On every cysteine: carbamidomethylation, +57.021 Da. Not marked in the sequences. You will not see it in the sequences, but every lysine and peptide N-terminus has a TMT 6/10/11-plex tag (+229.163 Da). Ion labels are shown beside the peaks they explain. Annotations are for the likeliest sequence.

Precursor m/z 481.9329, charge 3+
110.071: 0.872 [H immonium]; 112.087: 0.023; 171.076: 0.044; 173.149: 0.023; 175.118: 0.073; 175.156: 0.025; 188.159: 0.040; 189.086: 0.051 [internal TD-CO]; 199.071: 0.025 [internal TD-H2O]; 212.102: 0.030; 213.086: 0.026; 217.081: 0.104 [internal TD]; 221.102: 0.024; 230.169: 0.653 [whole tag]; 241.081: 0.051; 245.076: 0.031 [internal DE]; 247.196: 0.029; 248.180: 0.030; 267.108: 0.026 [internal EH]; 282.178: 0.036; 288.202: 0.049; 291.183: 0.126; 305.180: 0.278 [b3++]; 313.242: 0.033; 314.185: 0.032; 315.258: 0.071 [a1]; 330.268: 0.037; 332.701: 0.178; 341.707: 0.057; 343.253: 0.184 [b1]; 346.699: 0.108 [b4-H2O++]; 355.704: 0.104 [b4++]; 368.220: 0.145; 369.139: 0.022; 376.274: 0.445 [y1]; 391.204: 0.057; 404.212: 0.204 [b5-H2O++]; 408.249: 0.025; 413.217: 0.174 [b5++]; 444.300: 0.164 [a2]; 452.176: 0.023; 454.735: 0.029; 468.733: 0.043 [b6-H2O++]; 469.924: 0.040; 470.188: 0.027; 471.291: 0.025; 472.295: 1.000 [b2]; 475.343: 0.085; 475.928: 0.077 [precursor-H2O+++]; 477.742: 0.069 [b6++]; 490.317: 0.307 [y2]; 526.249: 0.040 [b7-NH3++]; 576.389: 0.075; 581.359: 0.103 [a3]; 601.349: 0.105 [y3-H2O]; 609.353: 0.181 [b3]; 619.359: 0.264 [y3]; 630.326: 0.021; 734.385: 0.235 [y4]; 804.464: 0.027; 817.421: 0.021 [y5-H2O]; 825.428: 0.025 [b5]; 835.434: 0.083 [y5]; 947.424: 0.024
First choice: LEHTDENK
Certainty: 0.99
Modifications: only the fixed ones; Elemental formula: C56[13C]8H104N14[15N]2O21; Monoisotopic mass: 1442.7771 Da; Mass error: -0.2 ppm; Intensity explained: 79%; Protein: Intraflagellar transport protein 46 (IFT46, A2T2X4); Location: 207-214; Organism: Chlamydomonas reinhardtii; Neutral mass: 1442.777 Da

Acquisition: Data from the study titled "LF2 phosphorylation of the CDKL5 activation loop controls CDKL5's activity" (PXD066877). The sample originates from Chlamydomonas reinhardtii. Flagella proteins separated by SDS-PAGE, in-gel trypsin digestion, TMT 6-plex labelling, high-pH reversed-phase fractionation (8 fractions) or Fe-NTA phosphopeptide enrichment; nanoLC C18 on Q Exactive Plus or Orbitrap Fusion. Recorded for this sample: method: TMT 6-plex, Q Exactive Plus. Proteins were digested with trypsin. Method used for fragmentation: HCD.